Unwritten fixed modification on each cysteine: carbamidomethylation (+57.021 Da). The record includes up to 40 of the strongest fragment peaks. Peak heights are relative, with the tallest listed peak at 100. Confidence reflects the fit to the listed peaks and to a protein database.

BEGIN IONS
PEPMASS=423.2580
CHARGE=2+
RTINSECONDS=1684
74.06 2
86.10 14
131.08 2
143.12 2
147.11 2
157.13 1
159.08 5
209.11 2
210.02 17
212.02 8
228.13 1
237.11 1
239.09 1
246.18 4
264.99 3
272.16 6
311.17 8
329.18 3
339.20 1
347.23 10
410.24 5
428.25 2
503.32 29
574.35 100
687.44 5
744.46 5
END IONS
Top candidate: TGIAGVTVK [firm]
Mods: none; Share of listed intensity explained: 79%; Backbone bonds with an ion: 7 of 8; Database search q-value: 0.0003; Protein's organism: Clavibacter nebraskensis; Order taken from the database: G5-V6
Peaks accounted for: 74.06 [a1+], 86.10 [imm(L/I)], 131.08 [a2+], 147.11 [y1+], 159.08 [b2+], 228.13 [internal AGV], 246.18 [y2+], 272.16 [b3+], 329.18 [internal AGVT], 347.23 [y3+], 503.32 [y5+], 574.35 [y6+], 687.44 [y7+], 744.46 [y8+]

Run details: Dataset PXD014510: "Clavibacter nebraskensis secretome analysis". Material from Clavibacter nebraskensis NCPPB 2581 was analysed. Sample details: material: bacterial secretome; strain: DOAB232 (weakly aggressive); medium: tomato xylem sap (non-host). Protein cleavage by trypsin. Acquisition was done on Q Exactive.